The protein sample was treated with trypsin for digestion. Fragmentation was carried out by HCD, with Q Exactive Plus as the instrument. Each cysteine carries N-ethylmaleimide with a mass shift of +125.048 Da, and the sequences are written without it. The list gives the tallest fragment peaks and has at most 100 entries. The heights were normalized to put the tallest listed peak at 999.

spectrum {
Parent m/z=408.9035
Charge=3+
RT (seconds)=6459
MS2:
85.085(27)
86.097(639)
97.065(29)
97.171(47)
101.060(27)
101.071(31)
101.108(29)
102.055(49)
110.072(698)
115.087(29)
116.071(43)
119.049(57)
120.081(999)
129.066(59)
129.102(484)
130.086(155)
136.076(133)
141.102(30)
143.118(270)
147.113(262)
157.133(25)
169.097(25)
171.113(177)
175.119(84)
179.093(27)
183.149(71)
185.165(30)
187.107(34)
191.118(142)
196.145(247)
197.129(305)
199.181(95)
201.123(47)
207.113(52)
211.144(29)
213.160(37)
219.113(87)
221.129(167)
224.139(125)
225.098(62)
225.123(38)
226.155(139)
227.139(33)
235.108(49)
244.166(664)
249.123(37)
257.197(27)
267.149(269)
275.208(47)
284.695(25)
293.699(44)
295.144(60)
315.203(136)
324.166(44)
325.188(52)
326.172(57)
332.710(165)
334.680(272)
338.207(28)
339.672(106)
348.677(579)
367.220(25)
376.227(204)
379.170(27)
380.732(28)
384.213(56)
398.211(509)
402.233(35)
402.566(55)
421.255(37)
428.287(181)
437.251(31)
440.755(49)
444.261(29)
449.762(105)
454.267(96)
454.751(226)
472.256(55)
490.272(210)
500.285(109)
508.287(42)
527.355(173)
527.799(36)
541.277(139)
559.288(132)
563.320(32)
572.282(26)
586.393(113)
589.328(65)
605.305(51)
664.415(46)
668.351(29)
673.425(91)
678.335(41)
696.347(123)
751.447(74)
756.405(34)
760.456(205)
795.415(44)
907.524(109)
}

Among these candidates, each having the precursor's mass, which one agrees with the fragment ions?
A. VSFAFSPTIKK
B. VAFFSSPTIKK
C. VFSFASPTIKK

It is B, VAFFSSPTIKK.

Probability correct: 99%
Fragment annotation:
imm. F: 120.081
imm. L/I: 86.097
y1-H2O: 129.102
a2: 143.118
y1: 147.113
y7: 760.456
b2: 171.113
y1-NH3: 130.086
y5: 586.393
y8: 907.524
y8++: 454.267
y6: 673.425
y2: 275.208
y5++: 293.699
y9++: 527.799
y10++: 563.320
imm. K: 101.108
y7++: 380.732
y2-H2O: 257.197
y5-H2O++: 284.695